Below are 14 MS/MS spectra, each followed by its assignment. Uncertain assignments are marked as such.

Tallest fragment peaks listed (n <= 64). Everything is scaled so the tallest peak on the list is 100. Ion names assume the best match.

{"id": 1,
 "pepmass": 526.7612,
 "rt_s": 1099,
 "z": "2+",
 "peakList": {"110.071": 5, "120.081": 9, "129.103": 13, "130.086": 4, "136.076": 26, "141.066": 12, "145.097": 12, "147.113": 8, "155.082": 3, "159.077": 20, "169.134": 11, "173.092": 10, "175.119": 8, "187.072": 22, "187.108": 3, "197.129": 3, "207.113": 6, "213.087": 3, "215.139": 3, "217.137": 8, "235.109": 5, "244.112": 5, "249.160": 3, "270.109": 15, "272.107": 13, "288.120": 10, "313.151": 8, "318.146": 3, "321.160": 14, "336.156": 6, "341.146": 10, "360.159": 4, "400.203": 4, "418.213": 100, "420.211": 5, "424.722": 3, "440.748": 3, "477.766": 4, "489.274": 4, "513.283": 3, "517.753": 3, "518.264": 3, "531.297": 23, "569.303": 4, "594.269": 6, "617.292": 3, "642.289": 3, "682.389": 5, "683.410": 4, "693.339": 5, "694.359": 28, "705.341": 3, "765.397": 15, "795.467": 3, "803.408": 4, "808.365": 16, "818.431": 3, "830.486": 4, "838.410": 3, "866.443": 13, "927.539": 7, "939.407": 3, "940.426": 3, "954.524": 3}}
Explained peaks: y1 +K at 147.113 | y2 +C[+71.0371] at 321.160 | y3 +P at 418.213 | y4 +L at 531.297 | y5 +Y at 694.359 | y6 +A at 765.397 | y7 +T at 866.443 | b2 +GE at 187.072 | b3 +T at 288.120 | y1-H2O at 129.103 | y1-NH3 at 130.086 | y3-H2O at 400.203 | y4-H2O at 513.283 | y7-H2O 2+ at 424.722 | b3-H2O at 270.109 | b4-H2O at 341.146 | b6-H2O at 617.292 | a2 at 159.077 | precursor-H2O 2+ at 517.753 | int TA-CO at 145.097 | int TA-H2O at 155.082 | int TA at 173.092 | int AY-CO at 207.113 | int AY at 235.109 | int PC[+71.0371]-CO at 244.112 | int PC[+71.0371] at 272.107 | int TAY-H2O at 318.146 | int TAY at 336.156 | imm. Y at 136.076
Best hit: GETAYLPC[+71.0371]K [more likely than not]

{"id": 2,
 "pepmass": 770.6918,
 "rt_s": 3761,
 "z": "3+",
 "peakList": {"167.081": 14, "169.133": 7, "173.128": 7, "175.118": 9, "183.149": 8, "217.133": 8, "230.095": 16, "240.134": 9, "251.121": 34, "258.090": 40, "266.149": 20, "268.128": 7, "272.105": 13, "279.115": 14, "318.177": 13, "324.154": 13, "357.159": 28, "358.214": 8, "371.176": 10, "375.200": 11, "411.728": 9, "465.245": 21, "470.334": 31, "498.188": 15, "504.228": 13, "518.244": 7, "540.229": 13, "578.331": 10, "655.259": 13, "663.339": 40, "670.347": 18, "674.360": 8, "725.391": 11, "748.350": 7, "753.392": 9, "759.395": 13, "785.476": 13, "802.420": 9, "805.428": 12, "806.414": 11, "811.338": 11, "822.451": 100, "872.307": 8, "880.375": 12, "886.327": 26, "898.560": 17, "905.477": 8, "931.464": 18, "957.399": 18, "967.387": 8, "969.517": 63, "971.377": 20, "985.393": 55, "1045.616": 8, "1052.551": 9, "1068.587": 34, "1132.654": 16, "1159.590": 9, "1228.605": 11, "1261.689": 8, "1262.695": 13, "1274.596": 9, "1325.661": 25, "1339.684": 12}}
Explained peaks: y3 +NGK at 318.177 | y4 +F at 465.245 | y5 +I at 578.331 | y6 +F at 725.391 | y7 +P at 822.451 | y7 2+ at 411.728 | y8 +F at 969.517 | y9 +V at 1068.587 | y11 +PC[+57.0215] at 1325.661 | y11 2+ at 663.339 | b2 +C[+57.0215]P at 258.090 | b8 at 886.327 | b9 +V at 985.393 | y7-NH3 at 805.428 | b9-H2O at 967.387 | a2 at 230.095 | a9 at 957.399 | int PPE at 324.154 | int VPC[+57.0215] at 357.159 | int PFI at 358.214 | int IFN at 375.200 | int PC[+57.0215]VF at 504.228 | int PC[+57.0215]VFPF at 748.350
Best hit: C[+57.0215]PPETD[+14.0157]DGVPC[+57.0215]VFPFIFNGK [less likely]; C[+57.0215]PPETDD[+14.0157]GVPC[+57.0215]VFPFIFNGK [less likely]; C[+57.0215]PPE[+14.0157]TDDGVPC[+57.0215]VFPFIFNGK [less likely]
The fragments leave the site open.

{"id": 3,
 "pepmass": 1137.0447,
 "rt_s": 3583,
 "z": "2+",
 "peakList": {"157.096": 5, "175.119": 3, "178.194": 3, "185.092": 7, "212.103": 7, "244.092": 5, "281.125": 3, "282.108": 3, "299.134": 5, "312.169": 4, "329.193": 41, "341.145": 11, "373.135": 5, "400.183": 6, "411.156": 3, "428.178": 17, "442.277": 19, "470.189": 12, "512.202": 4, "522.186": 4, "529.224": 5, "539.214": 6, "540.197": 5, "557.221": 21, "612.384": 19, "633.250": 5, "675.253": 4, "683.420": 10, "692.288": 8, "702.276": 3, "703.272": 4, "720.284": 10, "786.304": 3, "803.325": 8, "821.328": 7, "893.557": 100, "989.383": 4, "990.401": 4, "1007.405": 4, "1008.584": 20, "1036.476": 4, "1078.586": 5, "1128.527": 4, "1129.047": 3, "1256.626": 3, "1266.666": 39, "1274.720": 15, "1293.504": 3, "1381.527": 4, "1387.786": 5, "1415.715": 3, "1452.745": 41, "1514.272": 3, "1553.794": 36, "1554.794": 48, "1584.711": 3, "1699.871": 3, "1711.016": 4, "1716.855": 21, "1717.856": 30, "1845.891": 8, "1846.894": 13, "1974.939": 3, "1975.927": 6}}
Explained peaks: none
Best hit: no confident match

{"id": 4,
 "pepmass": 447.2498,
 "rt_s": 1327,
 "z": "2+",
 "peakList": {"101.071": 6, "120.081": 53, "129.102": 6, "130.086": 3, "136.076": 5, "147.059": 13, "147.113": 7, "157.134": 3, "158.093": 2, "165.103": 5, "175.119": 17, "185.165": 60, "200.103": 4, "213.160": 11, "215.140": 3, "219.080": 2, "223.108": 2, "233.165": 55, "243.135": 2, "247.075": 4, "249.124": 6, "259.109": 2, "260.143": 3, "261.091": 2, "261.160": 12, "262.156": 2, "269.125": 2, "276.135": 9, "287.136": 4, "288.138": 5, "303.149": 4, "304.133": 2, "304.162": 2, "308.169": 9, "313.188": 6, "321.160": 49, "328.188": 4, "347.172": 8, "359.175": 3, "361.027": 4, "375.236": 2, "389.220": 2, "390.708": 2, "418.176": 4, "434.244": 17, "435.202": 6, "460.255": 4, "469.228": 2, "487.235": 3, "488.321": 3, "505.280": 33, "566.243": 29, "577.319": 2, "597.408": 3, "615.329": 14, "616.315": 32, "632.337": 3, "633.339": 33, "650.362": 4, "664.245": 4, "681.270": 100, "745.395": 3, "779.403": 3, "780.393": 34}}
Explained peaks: y1 +K at 147.113 | y2 +C[+71.0371] at 321.160 | y3 +L at 434.244 | y4 +A at 505.280 | y5 +Q at 633.339 | y6 2+ +F at 390.708 | b2 +IF at 261.160 | b3 +Q at 389.220 | b4 +A at 460.255 | y1-H2O at 129.102 | y1-NH3 at 130.086 | y2-H2O at 303.149 | y2-NH3 at 304.133 | y5-NH3 at 616.315 | a2 at 233.165 | int QA at 200.103 | int LC[+71.0371]-CO at 260.143 | int FQ at 276.135 | int LC[+71.0371] at 288.138 | int QAL at 313.188 | int FQA at 347.172 | int ALC[+71.0371] at 359.175 | int QALC[+71.0371] at 487.235 | imm. Q at 101.071 | imm. F at 120.081
Best hit: IFQALC[+71.0371]K [highly likely]
Mods: propionamide on C6
Molecular formula: C41H68N10O10S
Theoretical neutral mass: 892.4841 Da
Explained intensity: 48%

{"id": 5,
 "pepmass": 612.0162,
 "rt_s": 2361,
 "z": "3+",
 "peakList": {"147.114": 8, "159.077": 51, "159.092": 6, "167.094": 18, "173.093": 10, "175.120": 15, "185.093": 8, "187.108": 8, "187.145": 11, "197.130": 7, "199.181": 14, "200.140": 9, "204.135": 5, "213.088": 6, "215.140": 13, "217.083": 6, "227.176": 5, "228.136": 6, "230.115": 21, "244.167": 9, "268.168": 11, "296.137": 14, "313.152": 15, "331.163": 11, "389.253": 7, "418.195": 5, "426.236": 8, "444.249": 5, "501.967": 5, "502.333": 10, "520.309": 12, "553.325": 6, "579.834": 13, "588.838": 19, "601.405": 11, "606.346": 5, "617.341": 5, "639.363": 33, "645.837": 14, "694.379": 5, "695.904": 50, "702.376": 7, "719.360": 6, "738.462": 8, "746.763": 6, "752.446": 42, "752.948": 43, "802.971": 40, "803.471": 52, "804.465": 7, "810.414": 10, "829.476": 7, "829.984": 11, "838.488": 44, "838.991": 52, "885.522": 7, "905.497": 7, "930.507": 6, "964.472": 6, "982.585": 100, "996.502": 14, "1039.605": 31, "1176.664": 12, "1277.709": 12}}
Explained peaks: y1 +R at 175.120 | y3 +TL at 389.253 | y4 +I at 502.333 | y5 +V at 601.405 | y6 +H at 738.462 | y8 +PF at 982.585 | y9 +H[+57.0215] at 1176.664 | y9 2+ at 588.838 | y10 +T at 1277.709 | y10 2+ at 639.363 | y11 2+ +I at 695.904 | y12 2+ +L at 752.446 | y13 2+ +T at 802.971 | y14 2+ +A at 838.488 | b2 +SA at 159.077 | b3 +A at 230.115 | b4 +T at 331.163 | b5 +L at 444.249 | y9-H2O 2+ at 579.834 | y14-H2O 2+ at 829.476 | y14-NH3 2+ at 829.984 | b4-H2O at 313.152 | b5-H2O at 426.236 | precursor-NH3 3+ at 606.346 | int AT at 173.093 | int TL-CO at 187.145 | int TL-H2O at 197.130 | int LI-CO at 199.181 | int TL at 215.140 | int LI at 227.176 | int TH[+57.0215] at 296.137 | y12 2+ isotope at 752.948 | y13 2+ isotope at 803.471 | y14 2+ isotope at 838.991
Best hit: SAATLITH[+57.0215]PFHVITLR [more likely than not]

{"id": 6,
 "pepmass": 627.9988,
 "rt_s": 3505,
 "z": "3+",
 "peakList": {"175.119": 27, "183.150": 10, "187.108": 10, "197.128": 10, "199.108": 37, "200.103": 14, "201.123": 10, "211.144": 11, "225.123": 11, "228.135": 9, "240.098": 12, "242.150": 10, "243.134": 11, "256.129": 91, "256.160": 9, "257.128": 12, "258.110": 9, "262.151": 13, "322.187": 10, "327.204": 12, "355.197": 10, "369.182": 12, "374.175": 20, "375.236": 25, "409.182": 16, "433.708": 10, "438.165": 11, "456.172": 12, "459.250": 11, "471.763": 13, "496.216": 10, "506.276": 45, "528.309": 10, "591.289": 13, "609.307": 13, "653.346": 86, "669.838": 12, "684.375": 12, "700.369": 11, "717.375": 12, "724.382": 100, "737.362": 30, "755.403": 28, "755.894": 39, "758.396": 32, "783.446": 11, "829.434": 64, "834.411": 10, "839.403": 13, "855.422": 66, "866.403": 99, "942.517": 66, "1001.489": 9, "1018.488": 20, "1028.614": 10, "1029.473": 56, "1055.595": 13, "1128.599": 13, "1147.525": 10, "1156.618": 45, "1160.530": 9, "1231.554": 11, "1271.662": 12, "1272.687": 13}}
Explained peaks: y1 +R at 175.119 | y2 +F at 322.187 | y3 +H at 459.250 | y6 +EGL at 758.396 | y7 +A at 829.434 | y8 +L at 942.517 | y8 2+ at 471.763 | y9 +I at 1055.595 | y9 2+ at 528.309 | y11 +DT at 1271.662 | y12 2+ +Q at 700.369 | b2 +[+27.9949]-IG at 199.108 | b3 +G at 256.129 | b4 +V at 355.197 | y13-H2O 2+ at 755.403 | y13-NH3 2+ at 755.894 | a3 at 228.135 | a4 at 327.204 | int AEG-H2O at 240.098 | int AEG at 258.110
Best hit: [+27.9949]-IGGVQQDTILAEGLHFR [highly likely]
Mods: formylation on the N-terminus
Molecular formula: C83H132N24O26
Theoretical neutral mass: 1880.9745 Da
Explained intensity: 35%

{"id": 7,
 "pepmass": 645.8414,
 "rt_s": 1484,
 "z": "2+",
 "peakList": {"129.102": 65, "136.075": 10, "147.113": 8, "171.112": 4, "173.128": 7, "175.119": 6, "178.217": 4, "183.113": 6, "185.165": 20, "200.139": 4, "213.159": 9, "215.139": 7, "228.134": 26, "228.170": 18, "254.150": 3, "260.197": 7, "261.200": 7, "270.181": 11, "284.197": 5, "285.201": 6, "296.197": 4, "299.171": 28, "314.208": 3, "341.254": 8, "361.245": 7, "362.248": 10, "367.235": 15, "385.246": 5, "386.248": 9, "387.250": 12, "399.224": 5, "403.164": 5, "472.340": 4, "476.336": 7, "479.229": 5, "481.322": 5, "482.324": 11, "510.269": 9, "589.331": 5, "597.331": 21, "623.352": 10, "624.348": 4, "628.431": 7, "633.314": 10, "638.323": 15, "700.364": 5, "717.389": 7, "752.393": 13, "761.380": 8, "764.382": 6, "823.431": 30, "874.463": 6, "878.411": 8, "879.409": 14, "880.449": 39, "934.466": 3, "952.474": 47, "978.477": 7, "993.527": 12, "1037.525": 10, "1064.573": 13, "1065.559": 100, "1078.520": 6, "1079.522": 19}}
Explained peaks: y1 +K at 147.113 | y4 +C[+71.0371]TG at 479.229 | y8 at 878.411 | y10 +TV at 1078.520 | b2 +VI at 213.159 | b3 +T at 314.208 | y1-H2O at 129.102 | b3-H2O at 296.197 | a2 at 185.165
Best hit: VITVDGNIC[+71.0371]TGK [less likely]

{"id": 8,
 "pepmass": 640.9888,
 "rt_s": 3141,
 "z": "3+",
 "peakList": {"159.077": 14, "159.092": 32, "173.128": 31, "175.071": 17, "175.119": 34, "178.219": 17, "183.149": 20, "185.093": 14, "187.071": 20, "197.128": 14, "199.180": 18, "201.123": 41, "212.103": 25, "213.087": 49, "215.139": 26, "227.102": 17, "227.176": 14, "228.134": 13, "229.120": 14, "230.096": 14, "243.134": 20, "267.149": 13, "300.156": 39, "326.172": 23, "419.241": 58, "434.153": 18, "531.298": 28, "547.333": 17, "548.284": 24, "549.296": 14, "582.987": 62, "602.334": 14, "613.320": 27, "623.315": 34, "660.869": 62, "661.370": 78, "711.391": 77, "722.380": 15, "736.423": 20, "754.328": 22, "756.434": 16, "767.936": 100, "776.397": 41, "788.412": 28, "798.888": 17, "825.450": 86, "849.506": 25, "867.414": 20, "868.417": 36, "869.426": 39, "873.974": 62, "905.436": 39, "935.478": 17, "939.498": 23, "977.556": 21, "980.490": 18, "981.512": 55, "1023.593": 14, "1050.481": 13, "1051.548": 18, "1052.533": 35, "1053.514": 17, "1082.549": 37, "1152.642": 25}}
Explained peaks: y1 +R at 175.119 | y3 +PF at 419.241 | y4 +E at 548.284 | y5 +L at 661.370 | y6 +D at 776.397 | y7 +E at 905.436 | y14 2+ at 868.417 | b6 at 722.380
Best hit: [+57.0215]-KIPNPDFFEDLEPFR [about even]; KIPNPD[+57.0215]FFEDLEPFR [less likely]; K[+57.0215]IPNPDFFEDLEPFR [less likely]
The fragments leave the site open.

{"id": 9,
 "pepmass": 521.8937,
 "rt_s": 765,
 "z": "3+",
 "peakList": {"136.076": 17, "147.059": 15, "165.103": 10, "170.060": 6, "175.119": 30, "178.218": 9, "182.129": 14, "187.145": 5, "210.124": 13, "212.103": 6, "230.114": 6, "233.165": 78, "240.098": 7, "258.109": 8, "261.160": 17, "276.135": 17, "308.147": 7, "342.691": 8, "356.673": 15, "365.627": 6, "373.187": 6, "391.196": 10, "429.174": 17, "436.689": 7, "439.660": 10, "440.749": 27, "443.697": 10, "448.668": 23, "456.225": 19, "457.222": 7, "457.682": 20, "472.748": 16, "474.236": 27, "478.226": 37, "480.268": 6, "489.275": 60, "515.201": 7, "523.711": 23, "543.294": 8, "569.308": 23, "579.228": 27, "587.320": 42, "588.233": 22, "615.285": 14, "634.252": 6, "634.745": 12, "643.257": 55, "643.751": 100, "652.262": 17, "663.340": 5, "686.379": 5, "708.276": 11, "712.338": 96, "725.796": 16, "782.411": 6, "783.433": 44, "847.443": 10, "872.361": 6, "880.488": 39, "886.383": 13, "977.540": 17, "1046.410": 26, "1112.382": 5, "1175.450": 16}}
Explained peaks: y1 +R at 175.119 | y3 +TD at 391.196 | y4 +S at 478.226 | y5 +H at 615.285 | y5 2+ at 308.147 | y6 +P at 712.338 | y6 2+ at 356.673 | y7 +C[+71.0371] at 886.383 | y7 2+ at 443.697 | y8 +C[+57.0215] at 1046.410 | y8 2+ at 523.711 | y9 +E at 1175.450 | y9 2+ at 588.233 | y10 2+ +Q at 652.262 | y11 2+ +F at 725.796 | b2 +LF at 261.160 | y3-H2O at 373.187 | y8-NH3 2+ at 515.201 | y9-H2O 2+ at 579.228 | y10-H2O 2+ at 643.257 | y10-NH3 2+ at 643.751 | a2 at 233.165 | int QE-CO at 230.114 | int QE-H2O at 240.098 | int QE at 258.109 | int FQ at 276.135
Best hit: LFQEC[+57.0215]C[+71.0371]PHSTDR [highly likely]
Mods: carbamidomethylation on C5 and propionamide on C6
Molecular formula: C64H98N20O22S2
Theoretical neutral mass: 1562.6606 Da
Explained intensity: 54%

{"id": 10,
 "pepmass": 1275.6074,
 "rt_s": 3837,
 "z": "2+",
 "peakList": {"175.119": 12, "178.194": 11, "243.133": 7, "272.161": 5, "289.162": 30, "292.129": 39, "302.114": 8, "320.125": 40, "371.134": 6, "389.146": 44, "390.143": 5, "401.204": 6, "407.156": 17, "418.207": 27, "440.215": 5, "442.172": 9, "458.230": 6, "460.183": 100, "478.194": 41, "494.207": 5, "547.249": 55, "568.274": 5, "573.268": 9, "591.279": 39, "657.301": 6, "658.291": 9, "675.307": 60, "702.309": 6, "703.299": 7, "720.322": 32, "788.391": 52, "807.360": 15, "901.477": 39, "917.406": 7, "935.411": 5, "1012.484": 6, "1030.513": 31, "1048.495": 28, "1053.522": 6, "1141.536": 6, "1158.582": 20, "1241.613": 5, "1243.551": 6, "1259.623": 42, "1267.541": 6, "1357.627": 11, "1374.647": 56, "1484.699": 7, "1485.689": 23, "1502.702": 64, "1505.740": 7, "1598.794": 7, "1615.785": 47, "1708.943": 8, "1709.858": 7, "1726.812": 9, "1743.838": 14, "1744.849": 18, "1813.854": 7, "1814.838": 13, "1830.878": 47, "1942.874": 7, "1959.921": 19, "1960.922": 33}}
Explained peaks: y1 +R at 175.119 | y2 +N at 289.162 | y3 +E at 418.207 | y4 +E at 547.249 | y5 +Q at 675.307 | y6 +L at 788.391 | y7 +L at 901.477 | y8 +E at 1030.513 | y9 +Q at 1158.582 | y10 +T at 1259.623 | y11 +D at 1374.647 | y12 +Q at 1502.702 | y13 +L at 1615.785 | y14 +Q at 1743.838 | y15 +S at 1830.878 | y16 +E at 1959.921 | b2 +[+57.0215]-DF at 320.125 | b3 +S at 407.156 | b4 +A at 478.194 | b5 +L at 591.279 | b6 +E at 720.322 | b7 +S at 807.360 | b8 +Q at 935.411 | b9 +L at 1048.495 | y5-H2O at 657.301 | y9-NH3 at 1141.536 | y10-H2O at 1241.613 | y11-NH3 at 1357.627 | y12-H2O at 1484.699 | y12-NH3 at 1485.689 | y14-NH3 at 1726.812 | y15-NH3 at 1813.854 | y16-NH3 at 1942.874 | b2-H2O at 302.114 | b3-H2O at 389.146 | b4-H2O at 460.183 | b5-H2O at 573.268 | b6-H2O at 702.309 | b8-H2O at 917.406 | a2 at 292.129 | int LE at 243.133 | int SAL at 272.161 | int SALE at 401.204 | y14 isotope at 1744.849 | y16 isotope at 1960.922
Best hit: [+57.0215]-DFSALESQLQDTQELLQEENR [less likely]; D[+57.0215]FSALESQLQDTQELLQEENR [less likely]
The fragments leave the site open.

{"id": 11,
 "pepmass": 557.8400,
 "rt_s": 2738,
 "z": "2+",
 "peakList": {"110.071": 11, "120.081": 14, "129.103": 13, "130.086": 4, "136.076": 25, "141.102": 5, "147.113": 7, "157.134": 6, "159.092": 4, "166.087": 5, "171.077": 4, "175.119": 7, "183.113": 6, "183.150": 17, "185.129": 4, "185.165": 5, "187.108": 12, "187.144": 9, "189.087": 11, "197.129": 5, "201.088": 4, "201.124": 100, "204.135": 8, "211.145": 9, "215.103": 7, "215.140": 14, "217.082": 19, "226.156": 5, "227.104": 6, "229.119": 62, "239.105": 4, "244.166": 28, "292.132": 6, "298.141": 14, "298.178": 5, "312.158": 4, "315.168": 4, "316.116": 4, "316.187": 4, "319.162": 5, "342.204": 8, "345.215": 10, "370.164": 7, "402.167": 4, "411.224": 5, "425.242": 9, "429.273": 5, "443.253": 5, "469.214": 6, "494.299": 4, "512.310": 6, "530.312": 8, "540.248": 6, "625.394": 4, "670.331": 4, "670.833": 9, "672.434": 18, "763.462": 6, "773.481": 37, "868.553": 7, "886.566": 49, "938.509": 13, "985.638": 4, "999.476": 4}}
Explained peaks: none
Best hit: unknown

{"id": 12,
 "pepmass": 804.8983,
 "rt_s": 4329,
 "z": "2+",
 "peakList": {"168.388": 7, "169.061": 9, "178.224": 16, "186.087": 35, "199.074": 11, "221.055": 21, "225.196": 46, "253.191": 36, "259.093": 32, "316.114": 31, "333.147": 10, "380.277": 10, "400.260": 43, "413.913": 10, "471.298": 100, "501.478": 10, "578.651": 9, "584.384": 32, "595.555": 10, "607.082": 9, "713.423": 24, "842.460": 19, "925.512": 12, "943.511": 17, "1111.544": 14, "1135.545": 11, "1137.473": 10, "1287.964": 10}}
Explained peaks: y3 +GQE at 333.147 | b2 +[+26.0157]-LL at 253.191 | b3 +F at 400.260 | b4 +A at 471.298 | b5 +I at 584.384 | b6 +E at 713.423 | b7 +E at 842.460 | b8 +T at 943.511 | y2-NH3 at 259.093 | y3-NH3 at 316.114 | b8-H2O at 925.512 | a2 at 225.196 | int GQ at 186.087
Best hit: [+26.0157]-LLFAIEETEGFGQE [highly likely]
Mods: an acetaldehyde adduct on the N-terminus
Theoretical neutral mass: 1607.7719 Da
Explained intensity: 72%

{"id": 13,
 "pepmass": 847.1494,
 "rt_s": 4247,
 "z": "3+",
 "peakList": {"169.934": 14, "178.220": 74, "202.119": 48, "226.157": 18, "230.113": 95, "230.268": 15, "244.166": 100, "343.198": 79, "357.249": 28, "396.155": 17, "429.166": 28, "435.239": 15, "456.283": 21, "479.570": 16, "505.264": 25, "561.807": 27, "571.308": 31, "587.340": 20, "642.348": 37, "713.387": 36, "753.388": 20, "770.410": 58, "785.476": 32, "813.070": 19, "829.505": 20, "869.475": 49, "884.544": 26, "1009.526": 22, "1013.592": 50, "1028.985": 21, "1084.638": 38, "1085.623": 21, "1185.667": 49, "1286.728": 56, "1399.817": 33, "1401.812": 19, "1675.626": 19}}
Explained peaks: y2 +PK at 244.166 | y3 +I at 357.249 | y5 +TE at 587.340 | y7 +VV at 785.476 | y8 +V at 884.544 | y9 +E at 1013.592 | y10 +A at 1084.638 | y11 +T at 1185.667 | y12 +T at 1286.728 | y13 +L at 1399.817 | b2 +[+57.0215]-TA at 230.113 | b3 +L at 343.198 | b4 +L at 456.283 | b5 +D at 571.308 | b6 +A at 642.348 | b7 +A at 713.387 | b8 +G at 770.410 | b9 +V at 869.475 | y2-H2O at 226.157 | b11-H2O at 1009.526 | a2 at 202.119
Best hit: [+57.0215]-TALLDAAGVASLLTTAEVVVTEIPK [more likely than not]

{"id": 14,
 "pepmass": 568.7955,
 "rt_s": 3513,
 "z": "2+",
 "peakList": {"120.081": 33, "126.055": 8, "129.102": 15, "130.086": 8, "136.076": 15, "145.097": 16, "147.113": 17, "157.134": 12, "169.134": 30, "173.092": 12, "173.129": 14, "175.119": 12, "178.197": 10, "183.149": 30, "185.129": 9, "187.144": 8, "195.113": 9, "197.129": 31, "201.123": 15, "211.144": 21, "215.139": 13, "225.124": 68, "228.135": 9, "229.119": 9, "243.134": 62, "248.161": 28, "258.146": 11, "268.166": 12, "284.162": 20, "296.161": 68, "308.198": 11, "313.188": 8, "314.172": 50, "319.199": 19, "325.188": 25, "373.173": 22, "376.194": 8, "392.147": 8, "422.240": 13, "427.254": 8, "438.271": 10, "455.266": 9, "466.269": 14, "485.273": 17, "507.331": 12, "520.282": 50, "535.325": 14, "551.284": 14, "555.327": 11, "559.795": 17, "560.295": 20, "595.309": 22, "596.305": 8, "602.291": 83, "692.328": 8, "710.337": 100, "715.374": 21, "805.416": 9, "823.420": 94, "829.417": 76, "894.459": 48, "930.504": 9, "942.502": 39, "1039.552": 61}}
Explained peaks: y1 +K at 147.113 | y2 +T at 248.161 | y3 +A at 319.199 | y4 +F at 466.269 | y5 +E at 595.309 | y6 +D at 710.337 | y7 +L at 823.420 | y8 +A at 894.459 | b2 +[+27.9949]-IT at 243.134 | b3 +A at 314.172 | b4 +L at 427.254 | y1-H2O at 129.102 | y1-NH3 at 130.086 | y6-H2O at 692.328 | y7-H2O at 805.416 | b2-H2O at 225.124 | b3-H2O at 296.161 | a2 at 215.139 | precursor-H2O 2+ at 559.795 | int TA-CO at 145.097 | int AL-CO at 157.134 | int TA at 173.092 | int AL at 185.129 | int LD-CO at 201.123 | int LD at 229.119 | int DEF at 392.147 | imm. F at 120.081 | precursor-H2O 2+ isotope at 560.295
Best hit: [+27.9949]-ITALDEFATK [highly likely]
Mods: formylation on the N-terminus
Molecular formula: C51H81N11O18
Theoretical neutral mass: 1135.5761 Da
Explained intensity: 51%

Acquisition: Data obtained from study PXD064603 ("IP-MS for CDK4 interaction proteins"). Derived from Homo sapiens. Experimental condition: strain: HEK-293T; material: cells; genotype: Flag-CDK4 overexpression; treatment: anti-Flag immunoprecipitation; time: 48 h after transfection; extract: Flag M2-agarose pull-down, SDS-PAGE. Peptides were generated by digestion with trypsin. These are HCD spectra acquired on Orbitrap Fusion Lumos.